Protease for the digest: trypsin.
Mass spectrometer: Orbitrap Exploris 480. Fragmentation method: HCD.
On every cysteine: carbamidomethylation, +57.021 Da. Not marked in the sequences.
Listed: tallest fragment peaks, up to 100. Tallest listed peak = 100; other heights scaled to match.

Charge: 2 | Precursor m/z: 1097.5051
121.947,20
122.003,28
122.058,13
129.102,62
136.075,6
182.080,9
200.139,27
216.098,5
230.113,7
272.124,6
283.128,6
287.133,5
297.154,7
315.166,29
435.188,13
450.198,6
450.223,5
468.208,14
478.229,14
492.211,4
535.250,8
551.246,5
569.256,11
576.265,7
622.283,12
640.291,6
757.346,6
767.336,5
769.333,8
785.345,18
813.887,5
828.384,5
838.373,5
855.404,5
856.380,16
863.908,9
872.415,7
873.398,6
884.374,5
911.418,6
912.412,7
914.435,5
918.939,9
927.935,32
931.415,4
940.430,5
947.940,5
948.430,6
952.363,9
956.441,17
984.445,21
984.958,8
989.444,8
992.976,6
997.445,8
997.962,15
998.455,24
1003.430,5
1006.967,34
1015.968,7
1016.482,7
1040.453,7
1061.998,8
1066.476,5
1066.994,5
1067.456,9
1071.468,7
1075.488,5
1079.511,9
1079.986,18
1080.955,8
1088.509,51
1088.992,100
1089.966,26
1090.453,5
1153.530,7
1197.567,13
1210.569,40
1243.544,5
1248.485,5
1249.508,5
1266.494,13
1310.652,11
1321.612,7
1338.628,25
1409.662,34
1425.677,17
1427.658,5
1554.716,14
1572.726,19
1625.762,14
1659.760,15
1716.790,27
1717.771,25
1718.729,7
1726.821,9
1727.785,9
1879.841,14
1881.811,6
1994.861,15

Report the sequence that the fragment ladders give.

For the precursor at m/z 1097.5051 in charge state 2+, the neutral mass is 2192.996 Da.

The y ladder begins at 19.018 (water plus a proton) and is read from the C-terminus:
y1 182.080: +163.062 = Y
y2 283.128: +101.048 = T
y4 468.208: +185.080 = maybe A + N, or G + Q; order not shown
y5 569.256: +101.048 = T
y6 640.291: +71.035 = A
y7 769.333: +129.042 = E
y8 884.374: +115.041 = a gap consistent with D
y9 997.445: +113.071 = L/I
y11 1210.569: +213.124 = maybe G + R, or N + V; order not shown
y12 1338.628: +128.059 = Q
y13 1409.662: +71.034 = A
y14 1572.726: +163.064 = Y
y15 1659.760: +87.034 = S
y16 1716.790: +57.030 = G
y17 1879.841: +163.051 = Y
y18 1994.861: +115.020 = D
The whole peptide (MH+) lies 199.14 above the last y ion, matching maybe A + K; order not shown

b ladder as read from the N-terminus, with a proton (1.007) as the base:
b2 200.139: +199.132 = maybe A + K; order not shown
b3 315.166: +115.027 = D
b4 478.229: +163.063 = Y
b5 535.250: +57.021 = G
b6 622.283: +87.033 = S
b7 785.345: +163.062 = Y
b8 856.380: +71.035 = A
b9 984.445: +128.065 = Q
b11 1197.567: +213.122 = maybe G + R, or N + V; order not shown
b12 1310.652: +113.085 = L/I
b13 1425.677: +115.025 = a gap consistent with D
b14 1554.716: +129.039 = E
b15 1625.762: +71.046 = A
b16 1726.821: +101.059 = T

Reading, N- to C-terminus: [199.132 Da]DYGSYAQ[213.122 Da]L[115.025 Da]EAT[185.080 Da]TY (unresolved stretches are given as masses). L = Leu or Ile.

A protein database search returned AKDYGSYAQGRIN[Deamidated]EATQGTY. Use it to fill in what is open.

The gap of 199.132 is AK, calculated 199.132.
The gap of 213.122 is GR, calculated 213.123.
The gap of 115.025 is N[Deamidated], calculated 115.027.
The gap of 185.080 is QG, calculated 185.080.
The peptide's calculated mass is 2192.997 Da.

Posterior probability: 0.99
Marked peaks: imm. Y = 136.075; y1 = 182.080; b2 = 200.139; internal TQ = 230.113; y2 = 283.128; internal TQG = 287.133; b3-H2O = 297.154; b3 = 315.166; y4-H2O = 450.198; y4 = 468.208; b4 = 478.229; b5 = 535.250; y5-H2O = 551.246; y5 = 569.256; b6 = 622.283; y6 = 640.291; a7 = 757.346; b7-H2O = 767.336; y7 = 769.333; b7 = 785.345; a8 = 828.384; b8-H2O = 838.373; b8 = 856.380; b16++ = 863.908; y8 = 884.374; b17-H2O++ = 918.939; b17++ = 927.935; y17-H2O++ = 931.415; y17++ = 940.430; b18-NH3++ = 947.940; b18++ = 956.441; b9 = 984.445; y9 = 997.445; b19-H2O++ = 997.962; b19-NH3++ = 998.455; b19++ = 1006.967; y19++ = 1061.998; p-H2O++ = 1088.509; p-NH3++ = 1088.992; b11 = 1197.567; y11 = 1210.569; b12 = 1310.652; y12-NH3 = 1321.612; y12 = 1338.628; y13 = 1409.662; b13 = 1425.677; b14 = 1554.716; y14 = 1572.726; b15 = 1625.762; y15 = 1659.760; y16 = 1716.790; b16 = 1726.821; y17 = 1879.841; y18 = 1994.861